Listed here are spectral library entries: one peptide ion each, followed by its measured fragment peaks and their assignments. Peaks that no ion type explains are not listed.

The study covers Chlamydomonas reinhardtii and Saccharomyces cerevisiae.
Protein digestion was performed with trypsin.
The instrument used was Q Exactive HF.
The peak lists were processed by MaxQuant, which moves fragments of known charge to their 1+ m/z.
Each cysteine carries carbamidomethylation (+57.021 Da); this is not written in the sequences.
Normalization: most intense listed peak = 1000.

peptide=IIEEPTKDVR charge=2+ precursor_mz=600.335
84.08 <177> "imm(K-NH3)"
86.10 <803> "imm(L/I)"
158.09 <81> "y1-NH3"
175.12 <393> "y1"
199.18 <749> "a2"
227.18 <526> "b2"
244.13 <80> "internal KD"
274.19 <1000> "y2"
356.22 <130> "b3"
442.23 <92> "internal PTKD"
715.41 <708> "y6"
826.44 <164> "y7-H2O"
844.46 <146> "y7"
926.48 <108> "b8"
955.48 <70> "y8-H2O"
973.50 <643> "y8"
1086.58 <146> "y9"
How sure: 99%

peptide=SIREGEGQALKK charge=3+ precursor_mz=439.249
101.07 <125> "imm(Q)"
102.06 <129> "imm(E)"
112.09 <40> "imm(R-NH3)"
129.10 <1000> "y1-H2O"
130.09 <198> "y1-NH3"
147.11 <273> "y1"
173.13 <677> "a2"
185.13 <40> "internal AL"
186.09 <86> "internal GQ"
201.12 <69> "b2"
230.17 <43> "y4++"
242.19 <90> "internal LK"
257.20 <47> "y2-H2O"
275.21 <170> "y2"
314.19 <57> "y6-NH3++"
336.67 <44> "b6++"
357.22 <64> "b3"
388.29 <142> "y3"
433.25 <42> "prec-H2O+++"
459.33 <412> "y4"
472.22 <74> "internal REGE"
543.29 <192> "b5"
570.36 <145> "y5-NH3"
587.38 <36> "y5"
627.38 <53> "y6-NH3"
644.41 <104> "y6"
672.33 <305> "b6"
729.35 <260> "b7"
857.41 <83> "b8"
928.45 <44> "b9"
1098.59 <138> "y10-NH3"
1115.62 <179> "y10"
1315.74 <252> "prec"
How sure: 99%

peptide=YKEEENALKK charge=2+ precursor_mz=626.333
102.06 <55> "imm(E)"
129.10 <1000> "y1-H2O"
130.09 <97> "y1-NH3"
136.08 <124> "imm(Y)"
147.11 <209> "y1"
275.14 <38> "b2-NH3"
275.21 <91> "y2"
292.16 <121> "b2"
421.21 <52> "b3"
544.28 <22> "b9-H2O++"
831.45 <96> "y7"
942.49 <62> "y8-H2O"
960.50 <476> "y8"
977.46 <33> "b8"
1088.60 <185> "y9"
How sure: 99%